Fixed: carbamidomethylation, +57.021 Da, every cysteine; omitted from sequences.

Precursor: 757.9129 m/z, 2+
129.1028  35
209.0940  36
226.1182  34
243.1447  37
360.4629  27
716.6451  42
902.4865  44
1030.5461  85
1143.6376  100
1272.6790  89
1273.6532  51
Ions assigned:
  226.1182 b2-NH3
  243.1447 b2
  902.4865 y8
  1030.5461 y9
  1143.6376 y10
  1272.6790 y11
Sequence: NKEIQETAEILAR
Certainty: 90%
Competing matches: none close
Modifications: none
Chemical formula: C64H111N19O23
Precursor mass error: +0.8 ppm
Intensity explained: 67%
Bonds covered: 4 of 12
Organism: Streptococcus mutans
Precursor neutral mass: 1513.811 Da
Residues whose order the peaks leave open: N1-K2, E6-R13

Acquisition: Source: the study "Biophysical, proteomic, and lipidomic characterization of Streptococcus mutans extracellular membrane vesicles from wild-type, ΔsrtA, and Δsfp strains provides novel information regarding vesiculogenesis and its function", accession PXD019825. Species sampled: Streptococcus mutans serotype C. The protease used was trypsin. The instrument used was Q Exactive HF.